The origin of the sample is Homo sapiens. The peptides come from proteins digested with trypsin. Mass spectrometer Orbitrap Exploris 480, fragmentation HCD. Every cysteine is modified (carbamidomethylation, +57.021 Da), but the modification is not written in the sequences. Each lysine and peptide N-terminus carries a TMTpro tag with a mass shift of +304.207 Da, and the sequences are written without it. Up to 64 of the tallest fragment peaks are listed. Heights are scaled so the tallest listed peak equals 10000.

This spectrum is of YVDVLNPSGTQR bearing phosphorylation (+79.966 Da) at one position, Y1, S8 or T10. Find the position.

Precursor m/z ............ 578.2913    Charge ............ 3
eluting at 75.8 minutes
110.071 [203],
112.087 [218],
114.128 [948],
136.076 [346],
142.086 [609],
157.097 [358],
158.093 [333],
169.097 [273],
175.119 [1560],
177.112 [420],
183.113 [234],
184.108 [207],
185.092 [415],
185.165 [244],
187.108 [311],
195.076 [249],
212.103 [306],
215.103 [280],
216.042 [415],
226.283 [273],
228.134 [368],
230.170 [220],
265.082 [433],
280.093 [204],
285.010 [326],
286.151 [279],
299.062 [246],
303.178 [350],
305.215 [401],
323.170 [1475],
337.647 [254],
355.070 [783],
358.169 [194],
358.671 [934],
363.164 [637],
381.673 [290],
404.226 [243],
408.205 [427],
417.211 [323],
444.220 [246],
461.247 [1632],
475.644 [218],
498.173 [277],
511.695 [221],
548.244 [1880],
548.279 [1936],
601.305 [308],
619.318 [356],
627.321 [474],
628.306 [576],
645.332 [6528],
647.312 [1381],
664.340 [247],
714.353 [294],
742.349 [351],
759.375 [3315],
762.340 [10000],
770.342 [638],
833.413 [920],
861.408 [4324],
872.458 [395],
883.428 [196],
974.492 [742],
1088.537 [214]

With the modification on Y1 there is a fit to y6 at 645.332, b3 at 762.340 and b4 at 861.408; with it on S8 there is not. Placement on Y1 fits y6 at 645.332, b3 at 762.340 and b4 at 861.408; placement on T10 does not. Site assignment: Y1 (Y(ph)VDVLNPSGTQR).

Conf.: 0.99
Fragment annotation: immonium R-NH3 = 112.09, immonium Y = 136.08, int. PS-CO = 157.10, y1-NH3 = 158.09, y1 = 175.12, int. NP-CO = 184.11, int. PS = 185.09, int. VD-CO = 187.11, int. NP = 212.10, int. VD = 215.10, immonium Y(ph) = 216.04, int. LN = 228.13, y2-NH3 = 286.15, y2 = 303.18, whole tag = 305.22, y6++ = 323.17, y3 = 404.23, y4-NH3 = 444.22, y4 = 461.25, b1 = 548.24, y5 = 548.28, a2 = 619.32, y6-H2O = 627.32, y6-NH3 = 628.31, y6 = 645.33, b2 = 647.31, y7-NH3 = 742.35, y7 = 759.38, b3 = 762.34, a4 = 833.41, b4 = 861.41, y8 = 872.46, b5 = 974.49, b6 = 1088.54